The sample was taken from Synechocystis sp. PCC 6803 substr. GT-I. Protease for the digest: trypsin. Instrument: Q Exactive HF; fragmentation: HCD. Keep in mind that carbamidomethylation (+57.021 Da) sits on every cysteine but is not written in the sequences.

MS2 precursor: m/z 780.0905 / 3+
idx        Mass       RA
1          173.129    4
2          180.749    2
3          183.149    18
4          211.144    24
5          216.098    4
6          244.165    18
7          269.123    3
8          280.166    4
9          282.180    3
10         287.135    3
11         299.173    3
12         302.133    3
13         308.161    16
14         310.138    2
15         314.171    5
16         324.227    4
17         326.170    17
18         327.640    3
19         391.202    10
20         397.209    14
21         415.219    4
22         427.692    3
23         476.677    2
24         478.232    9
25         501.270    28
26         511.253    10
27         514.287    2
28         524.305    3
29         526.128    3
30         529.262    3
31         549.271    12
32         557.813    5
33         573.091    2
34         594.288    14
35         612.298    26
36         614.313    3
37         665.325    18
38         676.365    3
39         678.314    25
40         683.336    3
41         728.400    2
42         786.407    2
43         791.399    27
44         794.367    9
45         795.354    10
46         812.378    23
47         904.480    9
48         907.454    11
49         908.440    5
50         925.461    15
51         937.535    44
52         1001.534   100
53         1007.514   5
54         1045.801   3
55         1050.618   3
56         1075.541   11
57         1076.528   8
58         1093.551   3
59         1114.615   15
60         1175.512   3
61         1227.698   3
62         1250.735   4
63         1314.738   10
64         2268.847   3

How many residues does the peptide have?
It has 22 residues.

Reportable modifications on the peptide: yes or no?
Yes, cyclisation to pyroglutamate on the N-terminus and oxidation on M20.

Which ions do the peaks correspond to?
LP-CO internal at 183.15, LP internal at 211.14, NT internal at 216.10, y2+ at 244.17, ANT-H2O internal at 269.12, ANT internal at 287.14, LAN internal at 299.17, TAE internal at 302.13, b3-H2O+ at 308.16, AEL internal at 314.17, ILP internal at 324.23, b3+ at 326.17, y3+ at 391.20, b4+ at 397.21, TAEL internal at 415.22, y4+ at 478.23, y9++ at 501.27, b5+ at 511.25, PLIEA internal at 524.31, y5+ at 549.27, y10++ at 557.81, b6-H2O+ at 594.29, b6+ at 612.30, y6-CH4SO+ at 614.31, b7-H2O+ at 665.33, y6+ at 678.31, b7+ at 683.34, y7+ at 791.40, b8-H2O+ at 794.37, b8-NH3+ at 795.35, b8+ at 812.38, y8+ at 904.48, b9-H2O+ at 907.45, b9-NH3+ at 908.44, b9+ at 925.46, y9-CH4SO+ at 937.54, y9+ at 1001.53, b10-NH3+ at 1007.51, y10-CH4SO+ at 1050.62, b11-H2O+ at 1093.55, y10+ at 1114.62, y11+ at 1227.70, y12-CH4SO+ at 1250.74, y12+ at 1314.74

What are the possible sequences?
[-17.0265]-QTLANTAELVSILPLIEASM[+15.9949]PK
Reliability: 99%

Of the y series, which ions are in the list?
y2, y3, y4, y5, y6, y7, y8, y9, y10, y11 and y12.

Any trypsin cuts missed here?
No site was missed.

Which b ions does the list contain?
b3, b4, b5, b6, b7, b8 and b9.